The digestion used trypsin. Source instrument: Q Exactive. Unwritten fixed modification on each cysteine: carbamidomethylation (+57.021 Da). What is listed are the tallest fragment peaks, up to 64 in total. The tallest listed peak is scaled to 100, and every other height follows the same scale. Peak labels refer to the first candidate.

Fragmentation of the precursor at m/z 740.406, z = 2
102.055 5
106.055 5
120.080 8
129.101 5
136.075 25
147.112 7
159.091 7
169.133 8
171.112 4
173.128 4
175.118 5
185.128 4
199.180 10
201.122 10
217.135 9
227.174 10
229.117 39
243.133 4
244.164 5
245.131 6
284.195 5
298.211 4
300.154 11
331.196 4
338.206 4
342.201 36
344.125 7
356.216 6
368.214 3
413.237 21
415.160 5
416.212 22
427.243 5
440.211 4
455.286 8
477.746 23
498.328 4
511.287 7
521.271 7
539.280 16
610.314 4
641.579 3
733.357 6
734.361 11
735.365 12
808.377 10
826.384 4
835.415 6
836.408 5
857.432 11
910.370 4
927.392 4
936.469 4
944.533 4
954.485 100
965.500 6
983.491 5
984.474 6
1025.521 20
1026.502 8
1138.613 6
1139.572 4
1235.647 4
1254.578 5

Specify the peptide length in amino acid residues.
It contains 15 residues.

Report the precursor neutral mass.
The m/z less the proton mass (1.00728), all multiplied by 2, is 1478.797 Da.

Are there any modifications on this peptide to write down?
Nope.

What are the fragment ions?
  954.485 y10
  229.117 b2
  342.201 b3
  477.746 y10^2
  416.212 y4
  1025.521 y11
  539.280 int. PPTGSV
  857.432 y9
  201.122 a2
  227.174 int. IL
  199.180 int. IL-CO
  455.286 b4
  147.112 y1
  1138.613 y12
  356.216 int. EIL
  129.101 y1-H2O
  102.055 immonium E
  185.128 int. LA
  440.211 int. PPTGS
  338.206 int. EIL-H2O
  936.469 y10-H2O
  243.133 int. EI
  298.211 int. ILA

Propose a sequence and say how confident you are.
VEILAPPTGSVPGDK
Match confidence: almost certain
Competing matches: none

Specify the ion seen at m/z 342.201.
Identity of m/z 342.201: b3 - the first 3 residues (VEI), charge 1+.